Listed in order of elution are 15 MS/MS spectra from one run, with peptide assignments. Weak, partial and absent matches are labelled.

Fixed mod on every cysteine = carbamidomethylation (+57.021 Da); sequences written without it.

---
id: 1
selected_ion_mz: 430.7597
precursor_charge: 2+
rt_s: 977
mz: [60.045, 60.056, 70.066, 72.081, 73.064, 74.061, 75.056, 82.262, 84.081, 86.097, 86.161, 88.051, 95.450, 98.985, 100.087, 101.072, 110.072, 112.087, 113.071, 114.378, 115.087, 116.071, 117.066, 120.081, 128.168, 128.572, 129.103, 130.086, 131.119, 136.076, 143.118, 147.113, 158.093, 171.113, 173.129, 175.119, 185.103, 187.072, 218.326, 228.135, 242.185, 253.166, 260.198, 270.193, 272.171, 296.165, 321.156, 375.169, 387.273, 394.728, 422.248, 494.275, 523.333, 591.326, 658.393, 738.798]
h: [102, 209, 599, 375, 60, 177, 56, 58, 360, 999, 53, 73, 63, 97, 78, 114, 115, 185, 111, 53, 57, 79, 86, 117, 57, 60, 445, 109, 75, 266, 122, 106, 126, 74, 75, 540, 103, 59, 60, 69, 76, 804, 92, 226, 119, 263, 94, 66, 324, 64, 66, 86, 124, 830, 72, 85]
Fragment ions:
70.066  imm. P
72.081  imm. V
86.097  imm. L/I
112.087  imm. R-NH3
136.076  imm. Y
158.093  y1-NH3
175.119  y1
253.166  b2-NH3
270.193  b2
296.165  y5²⁺
321.156  y2-NH3
422.248  p-NH3²⁺
494.275  y4
523.333  b5
591.326  y5
Call: IRPGVYR, possible, 45%; else something else, possible, 55%
Neutral mass: 859.505 Da

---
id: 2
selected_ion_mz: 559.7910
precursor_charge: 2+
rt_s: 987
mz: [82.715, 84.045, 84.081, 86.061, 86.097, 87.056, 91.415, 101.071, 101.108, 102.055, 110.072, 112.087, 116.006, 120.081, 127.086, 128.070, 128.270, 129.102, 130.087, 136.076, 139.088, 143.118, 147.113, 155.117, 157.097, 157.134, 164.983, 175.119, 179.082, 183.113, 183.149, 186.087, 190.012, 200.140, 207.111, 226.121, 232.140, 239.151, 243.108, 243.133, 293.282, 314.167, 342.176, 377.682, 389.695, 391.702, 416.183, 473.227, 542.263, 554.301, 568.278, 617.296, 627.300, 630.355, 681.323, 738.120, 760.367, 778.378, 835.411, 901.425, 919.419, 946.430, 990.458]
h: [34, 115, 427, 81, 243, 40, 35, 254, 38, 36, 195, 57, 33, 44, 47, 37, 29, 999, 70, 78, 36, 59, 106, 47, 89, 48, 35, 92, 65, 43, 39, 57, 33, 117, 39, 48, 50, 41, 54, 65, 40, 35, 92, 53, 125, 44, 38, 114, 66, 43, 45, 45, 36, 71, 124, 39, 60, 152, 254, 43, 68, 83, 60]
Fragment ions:
84.045  imm. E-H2O
84.081  imm. K-NH3
86.097  imm. L/I
101.108  a1
102.055  imm. E
112.087  imm. R-NH3
175.119  y1
183.113  b2-NH3
200.140  b2
232.140  y2
627.300  b6-H2O
630.355  y6
901.425  y8-H2O
919.419  y8
990.458  y9
Call: KACEGVLEGR, likely, 65%; else something else, unlikely, 35%
Neutral mass: 1117.567 Da

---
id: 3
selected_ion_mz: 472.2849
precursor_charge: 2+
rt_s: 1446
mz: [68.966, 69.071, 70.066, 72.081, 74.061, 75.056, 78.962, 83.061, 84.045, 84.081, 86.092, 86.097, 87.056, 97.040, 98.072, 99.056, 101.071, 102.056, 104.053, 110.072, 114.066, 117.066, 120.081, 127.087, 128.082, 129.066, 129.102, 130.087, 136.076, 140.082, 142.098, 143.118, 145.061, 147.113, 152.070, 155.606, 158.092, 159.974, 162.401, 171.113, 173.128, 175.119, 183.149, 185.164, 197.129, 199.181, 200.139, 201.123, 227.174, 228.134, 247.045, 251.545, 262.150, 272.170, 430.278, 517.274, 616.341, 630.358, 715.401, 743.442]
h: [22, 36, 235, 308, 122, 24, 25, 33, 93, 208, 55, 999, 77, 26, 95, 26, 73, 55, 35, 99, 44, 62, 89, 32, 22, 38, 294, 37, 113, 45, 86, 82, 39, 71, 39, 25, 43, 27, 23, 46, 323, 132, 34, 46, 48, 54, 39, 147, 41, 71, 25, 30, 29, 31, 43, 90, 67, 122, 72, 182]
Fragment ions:
72.081  imm. V
74.061  a1
84.045  imm. E-H2O
86.097  imm. L/I
87.056  imm. N
102.056  imm. E
158.092  y1-NH3
173.128  a2
175.119  y1
199.181  int. IL-CO
201.123  b2
227.174  int. IL
517.274  y4
630.358  y5
743.442  y6
Call: TVILENVR, likely, 70%; else something else, unlikely, 30%
Neutral mass: 942.555 Da

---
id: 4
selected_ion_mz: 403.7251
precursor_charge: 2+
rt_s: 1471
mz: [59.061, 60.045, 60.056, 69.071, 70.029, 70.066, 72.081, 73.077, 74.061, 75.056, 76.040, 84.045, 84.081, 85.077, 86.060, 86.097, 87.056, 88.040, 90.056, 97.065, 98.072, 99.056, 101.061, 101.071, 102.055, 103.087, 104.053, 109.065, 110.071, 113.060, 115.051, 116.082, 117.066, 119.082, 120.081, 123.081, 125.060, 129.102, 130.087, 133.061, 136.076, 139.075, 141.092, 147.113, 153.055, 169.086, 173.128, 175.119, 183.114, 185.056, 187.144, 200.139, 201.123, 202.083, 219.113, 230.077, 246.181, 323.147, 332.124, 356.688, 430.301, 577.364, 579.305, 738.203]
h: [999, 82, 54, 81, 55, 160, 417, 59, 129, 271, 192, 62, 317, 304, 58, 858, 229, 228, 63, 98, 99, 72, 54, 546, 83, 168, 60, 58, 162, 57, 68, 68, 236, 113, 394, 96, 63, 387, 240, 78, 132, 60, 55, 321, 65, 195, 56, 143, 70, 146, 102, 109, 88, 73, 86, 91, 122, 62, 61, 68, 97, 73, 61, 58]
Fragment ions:
72.081  imm. V
84.045  imm. E-H2O
84.081  imm. K-NH3
86.097  imm. L/I
87.056  a1
102.055  imm. E
120.081  imm. F
129.102  y1-H2O
130.087  y1-NH3
147.113  y1
200.139  a2
246.181  y2
579.305  y5
Call: NLEFGVK, unlikely, 25%; else something else, likely, 75%
Neutral mass: 805.436 Da

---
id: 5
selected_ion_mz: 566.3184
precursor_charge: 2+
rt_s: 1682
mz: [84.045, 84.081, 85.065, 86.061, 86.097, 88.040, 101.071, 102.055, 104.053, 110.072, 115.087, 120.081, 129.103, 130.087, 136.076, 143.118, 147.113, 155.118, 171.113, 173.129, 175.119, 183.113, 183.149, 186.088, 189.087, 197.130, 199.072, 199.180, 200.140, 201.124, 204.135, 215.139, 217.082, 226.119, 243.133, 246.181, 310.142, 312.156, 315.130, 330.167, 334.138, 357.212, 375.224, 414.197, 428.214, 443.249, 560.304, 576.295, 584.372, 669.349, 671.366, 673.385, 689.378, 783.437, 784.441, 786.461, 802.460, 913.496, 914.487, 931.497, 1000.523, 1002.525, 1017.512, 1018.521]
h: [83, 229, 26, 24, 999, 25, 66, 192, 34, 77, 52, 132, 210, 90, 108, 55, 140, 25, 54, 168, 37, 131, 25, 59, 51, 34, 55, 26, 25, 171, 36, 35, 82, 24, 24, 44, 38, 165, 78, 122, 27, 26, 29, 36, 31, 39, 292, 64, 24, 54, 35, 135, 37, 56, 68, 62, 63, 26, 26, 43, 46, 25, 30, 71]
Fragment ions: no ion series assigned
Call: no peptide assigned
Neutral mass: 1130.622 Da

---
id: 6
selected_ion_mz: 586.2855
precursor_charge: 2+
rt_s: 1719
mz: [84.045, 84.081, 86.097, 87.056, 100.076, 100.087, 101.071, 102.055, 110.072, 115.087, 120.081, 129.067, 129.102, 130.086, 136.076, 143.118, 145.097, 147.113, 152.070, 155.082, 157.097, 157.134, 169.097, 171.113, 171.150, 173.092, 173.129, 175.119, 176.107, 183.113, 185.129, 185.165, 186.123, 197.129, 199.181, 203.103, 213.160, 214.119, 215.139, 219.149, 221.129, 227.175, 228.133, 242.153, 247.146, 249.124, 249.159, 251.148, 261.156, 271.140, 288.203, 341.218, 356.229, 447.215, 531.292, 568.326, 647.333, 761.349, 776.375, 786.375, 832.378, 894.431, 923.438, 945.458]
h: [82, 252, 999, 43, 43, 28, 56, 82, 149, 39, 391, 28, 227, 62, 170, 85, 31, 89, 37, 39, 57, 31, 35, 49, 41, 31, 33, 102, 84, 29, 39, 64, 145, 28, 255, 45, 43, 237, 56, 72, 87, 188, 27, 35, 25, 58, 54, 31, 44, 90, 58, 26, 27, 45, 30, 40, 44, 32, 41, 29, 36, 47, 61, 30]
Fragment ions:
84.045  imm. E-H2O
84.081  imm. K-NH3
87.056  imm. N
102.055  imm. E
120.081  imm. F
129.102  y1-H2O
130.086  y1-NH3
147.113  y1
221.129  a2
249.124  b2
261.156  y2
447.215  y4
647.333  y6
776.375  y7
923.438  y8
Call: FTFETVGENK, probable, 90%
Modifications: none | Calculated monoisotopic mass: 1170.5557 Da | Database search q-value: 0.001 | Species: Anaerostipes caccae | Neutral mass: 1170.556 Da | Order not shown by the fragments: F1-T2, T5-V6, G7-E8

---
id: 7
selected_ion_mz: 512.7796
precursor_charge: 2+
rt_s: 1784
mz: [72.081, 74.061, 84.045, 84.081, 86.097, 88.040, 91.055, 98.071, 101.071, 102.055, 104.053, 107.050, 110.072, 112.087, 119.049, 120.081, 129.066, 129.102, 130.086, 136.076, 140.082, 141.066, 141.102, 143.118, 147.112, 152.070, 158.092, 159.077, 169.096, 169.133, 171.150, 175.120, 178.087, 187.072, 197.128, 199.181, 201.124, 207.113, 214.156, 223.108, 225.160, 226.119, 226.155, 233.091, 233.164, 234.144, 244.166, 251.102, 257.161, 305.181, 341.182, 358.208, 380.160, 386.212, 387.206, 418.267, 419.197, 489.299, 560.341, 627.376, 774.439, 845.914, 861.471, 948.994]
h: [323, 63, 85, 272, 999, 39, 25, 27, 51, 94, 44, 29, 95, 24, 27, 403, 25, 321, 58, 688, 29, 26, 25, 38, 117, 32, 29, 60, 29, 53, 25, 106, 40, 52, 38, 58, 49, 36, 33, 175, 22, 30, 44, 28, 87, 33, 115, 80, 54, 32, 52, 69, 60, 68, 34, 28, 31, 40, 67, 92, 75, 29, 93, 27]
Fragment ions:
72.081  imm. V
84.081  imm. K-NH3
86.097  imm. L/I
120.081  imm. F
129.102  y1-H2O
130.086  y1-NH3
136.076  imm. Y
147.112  y1
223.108  a2
226.155  y2-H2O
233.091  b2-H2O
244.166  y2
251.102  b2
341.182  y3-NH3
358.208  y3
380.160  b3-H2O
627.376  y6
774.439  y7
861.471  y8
Call: YSFIGVNPK, probable, 90%
Modifications: none | Calculated monoisotopic mass: 1023.5389 Da | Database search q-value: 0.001 | Species: Anaerostipes caccae | Neutral mass: 1023.545 Da | Order not shown by the fragments: I4-V6

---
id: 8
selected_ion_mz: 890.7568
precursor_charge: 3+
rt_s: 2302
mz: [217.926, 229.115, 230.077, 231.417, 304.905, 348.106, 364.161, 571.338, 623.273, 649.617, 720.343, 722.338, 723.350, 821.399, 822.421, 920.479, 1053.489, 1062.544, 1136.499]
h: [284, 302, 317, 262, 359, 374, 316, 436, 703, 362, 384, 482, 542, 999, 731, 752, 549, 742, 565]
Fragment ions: no ion series assigned
Call: no reliable match
Neutral mass: 2669.249 Da

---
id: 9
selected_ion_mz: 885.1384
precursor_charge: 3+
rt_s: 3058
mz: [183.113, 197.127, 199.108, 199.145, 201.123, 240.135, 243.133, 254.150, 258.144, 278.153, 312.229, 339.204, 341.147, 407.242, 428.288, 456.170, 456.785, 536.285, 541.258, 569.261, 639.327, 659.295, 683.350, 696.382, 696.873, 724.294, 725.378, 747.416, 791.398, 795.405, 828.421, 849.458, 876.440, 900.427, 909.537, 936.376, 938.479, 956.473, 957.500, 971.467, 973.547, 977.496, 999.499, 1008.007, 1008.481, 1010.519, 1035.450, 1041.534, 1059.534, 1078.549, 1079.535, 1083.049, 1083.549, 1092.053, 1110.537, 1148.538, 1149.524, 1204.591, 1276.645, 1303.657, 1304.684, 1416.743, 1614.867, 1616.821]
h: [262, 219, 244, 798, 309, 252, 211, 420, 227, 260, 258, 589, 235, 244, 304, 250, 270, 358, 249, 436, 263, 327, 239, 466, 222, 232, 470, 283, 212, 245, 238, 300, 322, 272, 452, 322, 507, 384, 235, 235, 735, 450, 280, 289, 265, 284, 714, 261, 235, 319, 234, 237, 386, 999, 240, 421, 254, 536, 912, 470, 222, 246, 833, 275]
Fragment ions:
407.242  b4
536.285  b5
683.350  b6
725.378  b14-NH3²⁺
791.398  b15²⁺
795.405  y21³⁺
849.458  y15²⁺
909.537  y8-CH4SO
938.479  b9-H2O
956.473  b9
973.547  y8
977.496  y18-NH3²⁺
1010.519  b19²⁺
1110.537  b11
Call: GVLHEFSSVPGVKEDVPEIIM[Oxidation]NIK, probable, 90%
Modifications: oxidation on M21 | Calculated monoisotopic mass: 2652.3833 Da | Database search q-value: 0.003 | Species: Anaerostipes caccae | Neutral mass: 2652.393 Da | Order not shown by the fragments: G1-L3, S7-V9, P10-G11, V12-D15, P17-I19, I20-K24

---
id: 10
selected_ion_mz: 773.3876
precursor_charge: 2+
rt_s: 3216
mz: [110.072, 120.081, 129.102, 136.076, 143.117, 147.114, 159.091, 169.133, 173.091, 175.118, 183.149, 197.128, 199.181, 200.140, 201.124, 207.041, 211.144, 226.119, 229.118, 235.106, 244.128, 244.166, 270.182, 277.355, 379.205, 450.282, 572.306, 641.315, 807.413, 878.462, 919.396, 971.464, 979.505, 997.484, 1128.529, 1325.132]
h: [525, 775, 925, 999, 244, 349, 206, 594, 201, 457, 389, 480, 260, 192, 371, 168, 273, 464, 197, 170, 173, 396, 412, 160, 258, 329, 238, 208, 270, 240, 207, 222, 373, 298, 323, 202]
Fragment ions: no ion series assigned
Call: none found
Neutral mass: 1544.761 Da

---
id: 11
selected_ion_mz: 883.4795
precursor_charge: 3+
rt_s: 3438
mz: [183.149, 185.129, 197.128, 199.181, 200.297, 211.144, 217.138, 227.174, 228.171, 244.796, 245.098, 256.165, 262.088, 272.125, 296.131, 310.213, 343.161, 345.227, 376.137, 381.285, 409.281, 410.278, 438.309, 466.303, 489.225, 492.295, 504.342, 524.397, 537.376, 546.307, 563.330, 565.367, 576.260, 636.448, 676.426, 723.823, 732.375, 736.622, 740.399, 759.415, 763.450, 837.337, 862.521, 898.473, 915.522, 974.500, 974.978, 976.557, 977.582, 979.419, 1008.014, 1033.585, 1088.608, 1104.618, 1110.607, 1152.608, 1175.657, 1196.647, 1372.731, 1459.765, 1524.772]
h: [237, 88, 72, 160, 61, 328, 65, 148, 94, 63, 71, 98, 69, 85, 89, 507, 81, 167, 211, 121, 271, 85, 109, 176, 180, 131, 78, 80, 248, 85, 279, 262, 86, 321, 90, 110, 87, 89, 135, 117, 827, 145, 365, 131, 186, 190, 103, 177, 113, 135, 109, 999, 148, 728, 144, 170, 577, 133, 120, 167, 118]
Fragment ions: no ion series assigned
Call: no confident match
Neutral mass: 2647.417 Da

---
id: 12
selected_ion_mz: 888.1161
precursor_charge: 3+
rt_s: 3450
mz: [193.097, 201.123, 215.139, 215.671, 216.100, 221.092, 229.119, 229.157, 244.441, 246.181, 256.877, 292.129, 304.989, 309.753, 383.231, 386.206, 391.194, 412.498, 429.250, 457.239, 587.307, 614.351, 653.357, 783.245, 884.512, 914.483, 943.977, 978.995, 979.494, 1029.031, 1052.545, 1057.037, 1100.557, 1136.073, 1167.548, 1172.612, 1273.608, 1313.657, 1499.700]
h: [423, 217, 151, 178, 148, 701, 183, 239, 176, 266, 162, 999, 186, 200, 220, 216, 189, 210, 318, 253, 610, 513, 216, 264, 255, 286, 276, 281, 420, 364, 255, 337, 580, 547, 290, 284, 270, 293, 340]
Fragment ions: no ion series assigned
Call: no peptide assigned
Neutral mass: 2661.326 Da

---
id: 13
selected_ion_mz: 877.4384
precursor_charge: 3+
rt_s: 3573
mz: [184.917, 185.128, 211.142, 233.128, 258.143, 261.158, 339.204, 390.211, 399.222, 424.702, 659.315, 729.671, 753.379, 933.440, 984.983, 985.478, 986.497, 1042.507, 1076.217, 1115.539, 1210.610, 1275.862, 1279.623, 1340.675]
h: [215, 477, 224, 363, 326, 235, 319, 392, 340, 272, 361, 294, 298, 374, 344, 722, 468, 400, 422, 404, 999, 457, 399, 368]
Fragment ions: no ion series assigned
Call: no confident match
Neutral mass: 2629.293 Da

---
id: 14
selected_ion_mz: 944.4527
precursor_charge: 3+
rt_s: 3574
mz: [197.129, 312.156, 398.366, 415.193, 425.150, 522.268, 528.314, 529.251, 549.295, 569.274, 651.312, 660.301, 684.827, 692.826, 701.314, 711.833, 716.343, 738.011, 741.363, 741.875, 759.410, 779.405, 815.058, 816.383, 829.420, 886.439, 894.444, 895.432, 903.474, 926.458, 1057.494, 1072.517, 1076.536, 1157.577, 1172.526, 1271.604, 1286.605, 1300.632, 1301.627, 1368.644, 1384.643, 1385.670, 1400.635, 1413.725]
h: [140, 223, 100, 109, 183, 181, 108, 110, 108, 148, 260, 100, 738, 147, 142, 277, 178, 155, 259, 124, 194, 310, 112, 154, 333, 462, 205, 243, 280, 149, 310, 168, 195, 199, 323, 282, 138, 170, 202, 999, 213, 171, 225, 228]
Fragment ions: no ion series assigned
Call: none found
Neutral mass: 2830.336 Da

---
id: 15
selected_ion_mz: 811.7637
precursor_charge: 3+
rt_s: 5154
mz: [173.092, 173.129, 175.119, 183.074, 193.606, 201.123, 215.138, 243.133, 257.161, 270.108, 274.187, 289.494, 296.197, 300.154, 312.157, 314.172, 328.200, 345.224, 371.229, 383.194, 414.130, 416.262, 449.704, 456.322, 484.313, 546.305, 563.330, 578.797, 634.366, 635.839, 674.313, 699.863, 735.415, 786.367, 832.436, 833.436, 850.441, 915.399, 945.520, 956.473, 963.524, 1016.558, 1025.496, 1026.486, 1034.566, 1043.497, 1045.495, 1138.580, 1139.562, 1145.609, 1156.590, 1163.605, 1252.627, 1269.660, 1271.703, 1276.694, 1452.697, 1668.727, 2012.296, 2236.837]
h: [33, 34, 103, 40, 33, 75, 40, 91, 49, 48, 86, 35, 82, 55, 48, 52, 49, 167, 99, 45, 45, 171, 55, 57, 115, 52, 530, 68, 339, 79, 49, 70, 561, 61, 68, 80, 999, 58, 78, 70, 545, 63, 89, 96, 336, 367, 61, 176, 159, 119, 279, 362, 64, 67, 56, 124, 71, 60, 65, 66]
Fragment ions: no ion series assigned
Call: no reliable match
Neutral mass: 2432.269 Da

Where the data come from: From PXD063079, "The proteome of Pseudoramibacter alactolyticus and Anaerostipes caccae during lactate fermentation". Organisms in this study: Anaerostipes caccae and Pseudoramibacter alactolyticus. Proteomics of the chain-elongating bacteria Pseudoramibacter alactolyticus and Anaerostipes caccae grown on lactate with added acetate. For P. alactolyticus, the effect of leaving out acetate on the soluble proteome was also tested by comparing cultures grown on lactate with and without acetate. Mid-exponential cell pellets lysed by bead beating in deoxycholate/B-PER, TCA precipitation, reduction/alkylation, trypsin digestion, C18 tip cleanup; label-free nanoLC-MS/MS on Q Exactive, C18, positive mode, Top10 DDA. Conditions of this sample: material: cells; time: mid-exponential phase. The peptides come from proteins digested with trypsin. MS instrument: Q Exactive | fragmentation: HCD.